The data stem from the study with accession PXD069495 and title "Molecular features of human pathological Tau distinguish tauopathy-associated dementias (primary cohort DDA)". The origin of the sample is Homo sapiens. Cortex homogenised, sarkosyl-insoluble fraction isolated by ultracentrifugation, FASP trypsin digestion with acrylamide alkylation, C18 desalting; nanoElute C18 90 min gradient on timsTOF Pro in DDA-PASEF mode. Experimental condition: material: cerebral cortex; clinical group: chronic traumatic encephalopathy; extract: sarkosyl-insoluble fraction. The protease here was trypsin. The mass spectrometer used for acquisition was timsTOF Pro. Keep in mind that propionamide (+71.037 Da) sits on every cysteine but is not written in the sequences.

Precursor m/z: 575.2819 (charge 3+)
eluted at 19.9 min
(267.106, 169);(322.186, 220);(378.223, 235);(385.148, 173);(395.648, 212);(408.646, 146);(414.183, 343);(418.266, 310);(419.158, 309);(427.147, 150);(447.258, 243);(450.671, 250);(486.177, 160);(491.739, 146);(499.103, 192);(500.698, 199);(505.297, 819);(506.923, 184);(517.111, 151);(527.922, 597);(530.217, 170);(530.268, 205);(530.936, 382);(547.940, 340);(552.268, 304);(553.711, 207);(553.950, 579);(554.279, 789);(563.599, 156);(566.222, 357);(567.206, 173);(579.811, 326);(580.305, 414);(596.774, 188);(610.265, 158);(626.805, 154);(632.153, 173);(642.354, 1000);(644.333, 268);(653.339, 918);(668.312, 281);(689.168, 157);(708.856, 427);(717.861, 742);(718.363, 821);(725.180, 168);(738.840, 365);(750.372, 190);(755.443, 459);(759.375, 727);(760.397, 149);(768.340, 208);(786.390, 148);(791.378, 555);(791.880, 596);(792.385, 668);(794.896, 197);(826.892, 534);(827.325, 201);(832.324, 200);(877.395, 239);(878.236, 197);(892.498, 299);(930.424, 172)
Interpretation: AAM(ox)EFHEHLHSIGTK
Probability correct: 99%
Modified residues: oxidation on M3
Formula: C75H114N22O23S
Monoisotopic mass: 1722.8148 Da
Error: +5.3 ppm
Cleavages seen: 11 of 14
Protein: Inactive phospholipase C-like protein 2 (PLCL2, Q9UPR0)
Species: Homo sapiens
Order not fixed by the main ion series: H6-E7, I12-G13, T14-K15
Identified fragments: 378.223 y7 2+ | 418.266 y4 | 419.158 b4 | 505.297 y5 | 527.922 y13 3+ | 566.222 b5 | 579.811 y10 2+ | 610.265 b10 2+ | 642.354 y6 | 644.333 y11-H2O 2+ | 653.339 y11 2+ | 708.856 y12-H2O 2+ | 717.861 y12 2+ | 718.363 y12 2+ isotope | 738.840 b13 2+ | 755.443 y7 | 759.375 y13-CH4SO 2+ | 791.378 y13 2+ | 791.880 y13 2+ isotope | 792.385 y13 2+ 2nd isotope | 794.896 y14-CH4SO 2+ | 826.892 y14 2+ | 832.324 b7 | 892.498 y8